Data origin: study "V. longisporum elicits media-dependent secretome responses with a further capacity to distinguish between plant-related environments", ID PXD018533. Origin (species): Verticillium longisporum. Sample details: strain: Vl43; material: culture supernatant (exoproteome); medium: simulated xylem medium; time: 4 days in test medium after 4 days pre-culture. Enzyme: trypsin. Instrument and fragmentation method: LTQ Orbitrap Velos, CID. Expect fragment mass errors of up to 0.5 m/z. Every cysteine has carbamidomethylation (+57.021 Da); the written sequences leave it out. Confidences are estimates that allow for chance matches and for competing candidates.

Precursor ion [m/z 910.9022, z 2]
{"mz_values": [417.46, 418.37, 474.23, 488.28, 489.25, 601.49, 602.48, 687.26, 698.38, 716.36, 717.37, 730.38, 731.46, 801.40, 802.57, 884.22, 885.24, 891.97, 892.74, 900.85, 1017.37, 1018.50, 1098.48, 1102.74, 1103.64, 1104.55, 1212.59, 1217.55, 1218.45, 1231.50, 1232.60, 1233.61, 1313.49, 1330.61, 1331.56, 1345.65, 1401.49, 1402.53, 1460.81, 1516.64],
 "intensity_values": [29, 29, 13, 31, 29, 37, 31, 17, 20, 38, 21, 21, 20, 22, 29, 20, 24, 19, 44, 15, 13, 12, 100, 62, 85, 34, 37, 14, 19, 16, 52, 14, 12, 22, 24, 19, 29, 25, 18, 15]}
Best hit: STGLSYNPGSDDGPYYK (toss-up, 60%)
Measured neutral mass: 1819.790 Da
What each peak is: 1098.48 is y10, 1212.59 is y11 +N, 1330.61 is b14-H2O, 1331.56 is b14-NH3, 418.37 is a5